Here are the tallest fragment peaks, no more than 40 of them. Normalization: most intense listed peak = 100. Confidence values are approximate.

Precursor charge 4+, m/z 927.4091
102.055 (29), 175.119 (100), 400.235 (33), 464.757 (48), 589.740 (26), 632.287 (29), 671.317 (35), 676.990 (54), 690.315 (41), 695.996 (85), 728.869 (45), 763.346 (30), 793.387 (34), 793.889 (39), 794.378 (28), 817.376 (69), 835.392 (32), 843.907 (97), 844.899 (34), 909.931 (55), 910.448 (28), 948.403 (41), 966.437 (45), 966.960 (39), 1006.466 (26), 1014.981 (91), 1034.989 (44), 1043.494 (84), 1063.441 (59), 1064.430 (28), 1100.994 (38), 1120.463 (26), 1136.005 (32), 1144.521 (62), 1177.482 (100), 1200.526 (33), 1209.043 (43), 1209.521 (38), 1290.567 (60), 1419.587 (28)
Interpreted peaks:
y1: 175.119
y6^2+: 400.235
y7^2+: 464.757
y12^2+: 728.869
y13^2+: 793.387
y14^2+: 843.907
y17^2+: 1014.981
y17^3+: 676.990
y18^2+: 1043.494
y18^3+: 695.996
y19^2+: 1100.994
y20^2+: 1144.521
y20^3+: 763.346
y21^2+: 1209.043
b7: 817.376
b8: 948.403
b9: 1063.441
b10: 1120.463
b11: 1177.482
b12: 1290.567
b13: 1419.587
y14-NH3^2+: 835.392
y17-NH3^2+: 1006.466
y18-NH3^2+: 1034.989
y20-NH3^2+: 1136.005
y21-NH3^2+: 1200.526
imm E: 102.055
y13^2+ iso1: 793.889
Peptide call: TDEDRTVMDGGLESDGPNMTENGLEDESRPQRR
Chance of being right: 0.99
PTMs: none
Theoretical neutral mass: 3705.6231 Da
Precursor mass error: -4.3 ppm
Bonds covered: 16 of 32
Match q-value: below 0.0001
Protein match: RNA-binding protein FXR2 (FXR2, P51116)
Position in protein: 553-585

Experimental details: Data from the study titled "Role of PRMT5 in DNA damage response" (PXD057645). Sample organism: Homo sapiens. The sample: treatment: untreated. Cleavage enzyme: trypsin. Instrument used: Orbitrap Exploris 240. Fragmentation used: HCD.